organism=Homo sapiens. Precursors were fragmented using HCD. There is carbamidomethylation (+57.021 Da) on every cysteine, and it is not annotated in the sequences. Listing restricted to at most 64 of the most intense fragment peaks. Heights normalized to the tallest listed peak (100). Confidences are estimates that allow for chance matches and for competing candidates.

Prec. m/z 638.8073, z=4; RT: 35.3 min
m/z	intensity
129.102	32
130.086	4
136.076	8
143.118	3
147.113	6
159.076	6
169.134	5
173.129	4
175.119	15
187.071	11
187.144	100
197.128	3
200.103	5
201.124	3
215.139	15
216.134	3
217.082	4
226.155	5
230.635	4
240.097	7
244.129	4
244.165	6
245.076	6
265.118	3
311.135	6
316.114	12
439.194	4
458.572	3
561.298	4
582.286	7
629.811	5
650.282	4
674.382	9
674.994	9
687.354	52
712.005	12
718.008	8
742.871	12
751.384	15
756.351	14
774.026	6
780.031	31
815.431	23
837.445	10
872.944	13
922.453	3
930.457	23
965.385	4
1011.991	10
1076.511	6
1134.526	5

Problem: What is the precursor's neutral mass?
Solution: The value is 2551.200 Da, the product of (m/z − 1.00728) and 4.

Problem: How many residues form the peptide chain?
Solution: 21 amino acid residues.

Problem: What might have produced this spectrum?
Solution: TIADEYDDKQPLTSKEEEERR
Conf.: 99%

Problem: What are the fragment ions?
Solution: 136.076 Y immonium, 159.076 internal-AD-CO, 175.119 y1, 187.071 internal-AD, 187.144 a2, 197.128 b2-H2O, 215.139 b2, 216.134 internal-SK, 217.082 internal-DE-CO, 230.635 y3 2+, 244.129 internal-DK, 245.076 internal-DE, 316.114 internal-ADE, 458.572 y11 3+, 582.286 y9 2+, 674.994 y16 3+, 687.354 y11 2+, 718.008 y17 3+, 742.871 y12-NH3 2+, 751.384 y12 2+, 756.351 y18 3+, 780.031 y19 3+, 815.431 y13 2+, 872.944 y14 2+, 930.457 y15 2+, 1011.991 y16 2+, 1076.511 y17 2+